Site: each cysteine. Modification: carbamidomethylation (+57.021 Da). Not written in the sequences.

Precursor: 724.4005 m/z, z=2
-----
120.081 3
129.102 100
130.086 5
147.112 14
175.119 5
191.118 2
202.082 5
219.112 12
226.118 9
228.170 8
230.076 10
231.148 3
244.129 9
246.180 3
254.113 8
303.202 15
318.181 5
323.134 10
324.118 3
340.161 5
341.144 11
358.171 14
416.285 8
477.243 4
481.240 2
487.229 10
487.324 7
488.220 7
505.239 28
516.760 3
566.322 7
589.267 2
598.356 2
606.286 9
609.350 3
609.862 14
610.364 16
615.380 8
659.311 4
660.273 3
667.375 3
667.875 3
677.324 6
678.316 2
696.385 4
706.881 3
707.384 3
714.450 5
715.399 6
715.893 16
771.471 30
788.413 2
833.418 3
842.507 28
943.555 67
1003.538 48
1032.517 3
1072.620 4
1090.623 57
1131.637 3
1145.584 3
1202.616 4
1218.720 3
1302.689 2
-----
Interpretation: NDKFTAGVQALGVK [99%]
Elemental formula: C64H106N18O20; Monoisotopic mass: 1446.7831 Da; Error: +2.3 ppm; Explained intensity: 77%; Bonds covered: 13 of 13; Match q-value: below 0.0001
What each peak is: 147.112 -> y1; 246.180 -> y2; 303.202 -> y3; 416.285 -> y4; 487.324 -> y5; 615.380 -> y6; 714.450 -> y7; 771.471 -> y8; 842.507 -> y9; 943.555 -> y10; 1090.623 -> y11; 1218.720 -> y12; 609.862 -> y12^2; 667.375 -> y13^2; 230.076 -> b2; 358.171 -> b3; 505.239 -> b4; 606.286 -> b5; 677.324 -> b6; 833.418 -> b8; 481.240 -> b9^2; 1032.517 -> b10; 516.760 -> b10^2; 1145.584 -> b11; 1202.616 -> b12; 129.102 -> y1-H2O; 130.086 -> y1-NH3; 228.170 -> y2-H2O; 598.356 -> y6-NH3; 1072.620 -> y11-H2O; 340.161 -> b3-H2O; 341.144 -> b3-NH3; 487.229 -> b4-H2O; 659.311 -> b6-H2O; 202.082 -> a2; 477.243 -> a4; 715.399 -> precursor-H2O^2; 244.129 -> DK internal; 120.081 -> immonium F; 610.364 -> y12^2 13C; 667.875 -> y13^2 13C

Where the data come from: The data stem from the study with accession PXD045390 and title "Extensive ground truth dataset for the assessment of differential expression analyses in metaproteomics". The proteins were cleaved with trypsin. Instrument = Orbitrap Exploris 480; fragmentation = HCD.